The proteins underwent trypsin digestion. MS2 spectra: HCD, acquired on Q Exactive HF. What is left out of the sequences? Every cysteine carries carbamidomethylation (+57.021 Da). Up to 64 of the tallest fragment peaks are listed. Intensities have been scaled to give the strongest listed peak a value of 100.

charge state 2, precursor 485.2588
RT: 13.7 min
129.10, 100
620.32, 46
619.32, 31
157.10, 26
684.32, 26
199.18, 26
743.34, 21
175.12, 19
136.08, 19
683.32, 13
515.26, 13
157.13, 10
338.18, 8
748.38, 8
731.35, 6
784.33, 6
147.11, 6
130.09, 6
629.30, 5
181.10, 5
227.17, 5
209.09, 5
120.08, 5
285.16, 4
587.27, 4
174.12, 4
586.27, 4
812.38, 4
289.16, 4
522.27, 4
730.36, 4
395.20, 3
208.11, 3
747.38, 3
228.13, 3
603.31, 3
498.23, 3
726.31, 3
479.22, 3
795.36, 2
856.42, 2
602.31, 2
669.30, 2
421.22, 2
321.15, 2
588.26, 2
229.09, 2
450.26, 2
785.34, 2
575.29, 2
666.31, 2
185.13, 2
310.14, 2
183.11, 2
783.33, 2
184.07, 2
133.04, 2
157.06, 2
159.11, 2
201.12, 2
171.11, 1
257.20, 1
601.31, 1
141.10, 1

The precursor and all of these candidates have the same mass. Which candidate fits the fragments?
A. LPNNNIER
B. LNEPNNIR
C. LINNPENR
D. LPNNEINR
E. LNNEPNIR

(C)

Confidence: near certain
Annotation: {"175.12": "y1+", "199.18": "a2+", "227.17": "b2+", "289.16": "y2+", "498.23": "y4-NH3+", "515.26": "y4+", "629.30": "y5+", "726.31": "y6-NH3+", "743.34": "y6+", "856.42": "y7+"}